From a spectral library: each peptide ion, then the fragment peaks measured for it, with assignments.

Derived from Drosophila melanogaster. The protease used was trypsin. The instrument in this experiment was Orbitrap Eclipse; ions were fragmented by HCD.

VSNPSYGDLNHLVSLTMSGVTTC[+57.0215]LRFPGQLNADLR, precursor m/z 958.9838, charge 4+
m/z 159.092: 6
m/z 159.113: 10 a2
m/z 175.119: 11 y1
m/z 185.092: 7 internal PS
m/z 187.107: 12 b2
m/z 202.082: 10 internal SN
m/z 212.103: 7 internal NP
m/z 283.141: 16 b3-H2O
m/z 288.203: 100 y2
m/z 301.151: 12 b3
m/z 442.698: 9
m/z 499.241: 7
m/z 520.204: 6 internal PSYGD
m/z 548.774: 8
m/z 650.323: 7
m/z 690.349: 5
m/z 699.355: 5
m/z 749.388: 7
m/z 780.409: 8 y13++
m/z 813.389: 6
m/z 830.931: 16 y14++
m/z 881.455: 41 y15++
m/z 884.388: 12
m/z 912.454: 6 y33++++
m/z 929.475: 7
m/z 930.990: 15 y16++
m/z 969.472: 5
m/z 983.524: 10 y9
m/z 997.472: 10
m/z 999.485: 9
m/z 1003.016: 72 y18++
m/z 1057.207: 6
m/z 1062.542: 18 y29+++
m/z 1068.535: 56 y19++
m/z 1096.542: 15
m/z 1110.554: 6 y20-NH3++
m/z 1111.556: 9
m/z 1116.896: 16 y30+++
m/z 1119.060: 53 y20++
m/z 1130.591: 7 y10
m/z 1145.908: 17 y31+++
m/z 1149.577: 6
m/z 1166.587: 5 y21-H2O++
m/z 1172.254: 7
m/z 1175.602: 16 y21++
m/z 1178.259: 73 y32+++
m/z 1210.597: 10 y22-NH3++
m/z 1211.114: 5
m/z 1216.277: 6 y33+++
m/z 1216.607: 22 y33+++ M+1
m/z 1219.118: 77 y22++
m/z 1242.930: 5
m/z 1245.284: 10 y34+++
m/z 1248.941: 8
m/z 1260.147: 5 y23-NH3++
m/z 1268.653: 55 y23++
m/z 1297.627: 7
m/z 1325.194: 26 y24++
m/z 1393.722: 14 y25++
m/z 1450.737: 13 y26++
m/z 1474.710: 6
m/z 1593.808: 5
m/z 1623.290: 8
m/z 1717.829: 8
Assignment confidence: 99%

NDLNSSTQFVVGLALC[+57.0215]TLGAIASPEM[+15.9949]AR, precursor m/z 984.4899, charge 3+
m/z 156.275: 9
m/z 171.113: 15 internal GL
m/z 171.138: 11
m/z 181.615: 12
m/z 185.128: 9 internal LA
m/z 202.082: 14 a2
m/z 230.077: 23 b2
m/z 242.149: 13 internal GLA
m/z 274.120: 10 internal LC[+57.0215]
m/z 276.571: 10
m/z 334.861: 11
m/z 341.218: 11 internal VGLA
m/z 343.161: 30 b3
m/z 367.152: 12
m/z 400.648: 10
m/z 412.186: 11
m/z 457.203: 18 b4
m/z 459.229: 13
m/z 555.290: 35 y5-CH4SO
m/z 616.311: 20
m/z 619.286: 68 y5
m/z 632.307: 19
m/z 642.320: 49 y6-CH4SO
m/z 680.056: 12
m/z 688.347: 16
m/z 706.319: 95 y6
m/z 713.356: 51 y7-CH4SO
m/z 723.860: 13
m/z 777.355: 100 y7
m/z 826.442: 40 y8-CH4SO
m/z 833.697: 10
m/z 857.453: 12
m/z 876.426: 13
m/z 890.440: 53 y8
m/z 897.480: 23 y9-CH4SO
m/z 954.497: 53 y10-CH4SO
m/z 961.476: 21 y9
m/z 1007.431: 12
m/z 1018.497: 95 y10
m/z 1067.580: 14 y11-CH4SO
m/z 1071.471: 14
m/z 1106.510: 14 b10
m/z 1182.597: 12
m/z 1205.568: 11 b11
m/z 1206.578: 15 b11 M+1
m/z 1262.603: 13 b12
m/z 1263.606: 22
m/z 1328.661: 22 y13-CH4SO
m/z 1375.668: 16
Assignment confidence: 99%

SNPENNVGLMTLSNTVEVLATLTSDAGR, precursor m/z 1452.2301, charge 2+
m/z 157.109: 8 y1-H2O
m/z 161.375: 8
m/z 161.490: 11
m/z 162.389: 8
m/z 164.571: 10
m/z 164.738: 8
m/z 171.485: 7
m/z 175.118: 8 y1
m/z 184.423: 8
m/z 197.311: 7
m/z 202.083: 10 b2
m/z 203.875: 9
m/z 227.102: 19 internal PE
m/z 232.139: 12 y2
m/z 243.490: 9
m/z 252.655: 9
m/z 303.177: 64 y3
m/z 336.584: 9
m/z 341.145: 30 internal NPE
m/z 377.240: 12
m/z 400.584: 10
m/z 438.160: 12
m/z 455.188: 43 internal NPEN
m/z 456.734: 10
m/z 472.213: 13
m/z 537.229: 12
m/z 542.714: 9
m/z 554.256: 44 internal PENNV
m/z 572.776: 9
m/z 606.284: 43 y6
m/z 639.236: 11 b6-NH3
m/z 719.366: 22 y7
m/z 721.280: 14
m/z 737.312: 10 b7-H2O
m/z 738.302: 16 b7-NH3
m/z 755.329: 19 b7
m/z 820.414: 38 y8
m/z 838.368: 14
m/z 891.452: 67 y9
m/z 1004.534: 51 y10
m/z 1008.049: 10
m/z 1103.599: 26 y11
m/z 1122.065: 10
m/z 1232.647: 45 y12
m/z 1331.711: 33 y13
m/z 1432.756: 31 y14
m/z 1546.803: 25 y15
m/z 1615.822: 14 y16-H2O
m/z 1633.833: 100 y16
m/z 1746.916: 40 y17
m/z 1847.963: 79 y18
m/z 1979.002: 70 y19
Assignment confidence: 99%

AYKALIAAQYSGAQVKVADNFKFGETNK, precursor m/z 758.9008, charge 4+
m/z 157.134: 16 internal AL-CO
m/z 185.129: 27 internal AL
m/z 199.181: 15 internal LI-CO
m/z 200.103: 25 internal AQ
m/z 207.113: 30 a2
m/z 227.176: 10 internal LI
m/z 257.125: 12 internal GAQ
m/z 261.156: 12 y2
m/z 271.141: 15 internal AAQ
m/z 292.166: 10 internal YK
m/z 298.213: 21 internal ALI
m/z 344.157: 15 internal SGAQ
m/z 362.204: 19 y3
m/z 369.251: 13 internal ALIA
m/z 416.230: 19 b4-H2O
m/z 426.308: 14 internal KALI
m/z 434.240: 58 b4
m/z 438.269: 26
m/z 443.225: 9
m/z 497.346: 10
m/z 542.775: 9 y9++
m/z 547.325: 42 b5
m/z 548.268: 31 y5
m/z 568.383: 10
m/z 615.356: 33
m/z 618.362: 12
m/z 647.335: 10 y18+++
m/z 660.409: 41 b6
m/z 685.342: 11 y12++
m/z 689.399: 11
m/z 695.337: 69 y6
m/z 696.441: 9
m/z 731.446: 34 b7
m/z 738.372: 10
m/z 738.702: 24
m/z 749.389: 25 y13++
m/z 798.923: 12 y14++
m/z 802.482: 24 b8
m/z 823.431: 27 y7
m/z 854.440: 15 y15-NH3++
m/z 862.952: 10 y15++
m/z 898.470: 10 y16++
m/z 918.470: 12 y17-NH3++
m/z 926.981: 35 y17++
m/z 930.538: 29 b9
m/z 961.988: 14 y18-NH3++
m/z 970.498: 100 y8
m/z 1043.024: 11 y19-H2O++
m/z 1043.519: 21 y19-NH3++
m/z 1052.029: 89 y19++
m/z 1084.543: 30 y9
m/z 1107.546: 32 y20-NH3++
m/z 1116.058: 19 y20++
m/z 1151.577: 28 y21++
m/z 1178.585: 12 y22-NH3++
m/z 1187.095: 37 y22++
m/z 1199.571: 20 y10
m/z 1243.633: 9 y23++
m/z 1253.583: 9 y11-NH3
m/z 1270.607: 49 y11
m/z 1352.654: 11 y12-NH3
m/z 1369.676: 41 y12
m/z 1497.770: 30 y13
m/z 1596.838: 11 y14
Assignment confidence: 99%